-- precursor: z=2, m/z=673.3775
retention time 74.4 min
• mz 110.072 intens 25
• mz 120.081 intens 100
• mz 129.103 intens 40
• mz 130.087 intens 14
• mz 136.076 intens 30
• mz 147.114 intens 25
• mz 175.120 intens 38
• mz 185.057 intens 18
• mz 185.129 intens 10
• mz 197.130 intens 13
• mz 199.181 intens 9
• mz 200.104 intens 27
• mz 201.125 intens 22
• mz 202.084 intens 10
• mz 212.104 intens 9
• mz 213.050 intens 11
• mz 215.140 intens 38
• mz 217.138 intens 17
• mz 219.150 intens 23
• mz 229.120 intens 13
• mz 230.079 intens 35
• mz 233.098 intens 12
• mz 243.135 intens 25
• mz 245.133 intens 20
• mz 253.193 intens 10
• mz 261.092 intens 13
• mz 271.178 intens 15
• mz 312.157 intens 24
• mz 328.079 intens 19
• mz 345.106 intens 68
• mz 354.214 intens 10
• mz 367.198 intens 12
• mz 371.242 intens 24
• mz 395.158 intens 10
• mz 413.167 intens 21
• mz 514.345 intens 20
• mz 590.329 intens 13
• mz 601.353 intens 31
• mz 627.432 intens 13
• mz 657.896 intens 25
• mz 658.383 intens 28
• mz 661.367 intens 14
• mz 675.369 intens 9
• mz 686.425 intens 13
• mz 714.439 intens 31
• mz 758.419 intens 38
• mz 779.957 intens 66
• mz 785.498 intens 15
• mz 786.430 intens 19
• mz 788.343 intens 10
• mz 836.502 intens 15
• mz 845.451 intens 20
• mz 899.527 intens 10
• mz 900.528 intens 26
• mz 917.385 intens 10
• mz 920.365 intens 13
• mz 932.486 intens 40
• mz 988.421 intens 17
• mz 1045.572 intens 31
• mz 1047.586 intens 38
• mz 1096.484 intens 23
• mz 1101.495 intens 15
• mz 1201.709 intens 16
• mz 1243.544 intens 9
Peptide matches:
1. AAGVFDVADLVLR (secure, 99%)
Error: +0.2 ppm | Bonds covered: 6 of 12 | Order not shown by the fragments: A1-G3, A8-L12
Interpreted peaks:
  120.08 imm. F
  175.12 y1
  200.10 b3
  271.18 y2-NH3
  686.43 y6
  785.50 y7
  900.53 y8
  1047.59 y9

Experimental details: Proteins were subjected to digestion with trypsin. The method of fragmentation was HCD.